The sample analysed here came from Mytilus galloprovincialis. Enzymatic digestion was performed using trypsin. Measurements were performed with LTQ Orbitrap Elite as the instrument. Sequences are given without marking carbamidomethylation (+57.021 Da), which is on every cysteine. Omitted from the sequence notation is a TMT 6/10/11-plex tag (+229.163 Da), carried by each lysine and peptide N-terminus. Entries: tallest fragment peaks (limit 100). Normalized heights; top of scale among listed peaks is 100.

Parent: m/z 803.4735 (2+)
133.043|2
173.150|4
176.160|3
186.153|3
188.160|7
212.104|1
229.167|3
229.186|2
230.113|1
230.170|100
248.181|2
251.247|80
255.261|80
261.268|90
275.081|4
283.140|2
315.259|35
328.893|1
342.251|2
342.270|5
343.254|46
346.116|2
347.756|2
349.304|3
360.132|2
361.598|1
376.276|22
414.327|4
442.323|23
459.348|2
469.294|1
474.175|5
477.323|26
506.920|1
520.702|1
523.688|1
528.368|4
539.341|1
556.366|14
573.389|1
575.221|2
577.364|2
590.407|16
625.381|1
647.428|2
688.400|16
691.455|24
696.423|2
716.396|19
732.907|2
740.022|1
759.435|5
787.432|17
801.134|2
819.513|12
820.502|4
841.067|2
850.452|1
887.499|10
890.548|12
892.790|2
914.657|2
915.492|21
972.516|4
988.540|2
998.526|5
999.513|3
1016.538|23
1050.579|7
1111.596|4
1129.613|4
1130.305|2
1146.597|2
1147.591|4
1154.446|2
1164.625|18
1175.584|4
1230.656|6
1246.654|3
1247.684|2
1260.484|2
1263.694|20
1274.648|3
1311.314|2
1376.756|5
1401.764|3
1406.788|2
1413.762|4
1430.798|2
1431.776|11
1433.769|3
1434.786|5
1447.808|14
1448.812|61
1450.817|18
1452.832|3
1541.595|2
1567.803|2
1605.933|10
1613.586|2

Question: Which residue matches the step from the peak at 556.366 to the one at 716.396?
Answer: For a gap of 160.030, the match is cysteine (C) with carbamidomethylation, with residue mass 160.031.

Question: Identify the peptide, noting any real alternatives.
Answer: IVNCAQTLTK, confident, 99%

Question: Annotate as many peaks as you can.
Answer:
* 376.276 = y1
* 477.323 = y2
* 590.407 = y3
* 691.455 = y4
* 819.513 = y5
* 890.548 = y6
* 1050.579 = y7
* 1164.625 = y8
* 1263.694 = y9
* 343.254 = b1
* 442.323 = b2
* 556.366 = b3
* 716.396 = b4
* 787.432 = b5
* 915.492 = b6
* 1016.538 = b7
* 1129.613 = b8
* 1147.591 = y8-NH3
* 1246.654 = y9-NH3
* 539.341 = b3-NH3
* 998.526 = b7-H2O
* 999.513 = b7-NH3
* 315.259 = a1
* 414.327 = a2
* 528.368 = a3
* 688.400 = a4
* 759.435 = a5
* 887.499 = a6
* 988.540 = a7
* 1605.933 = p
* 346.116 = int NCA
* 360.132 = int CAQ
* 474.175 = int NCAQ
* 133.043 = imm(C(cam))
* 230.170 = intact tag

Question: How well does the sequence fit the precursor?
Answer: Using the theoretical m/z of 803.4736, one obtains an error of -0.1 ppm.

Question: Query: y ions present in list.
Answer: y1, y2, y3, y4, y5, y6, y7, y8 and y9.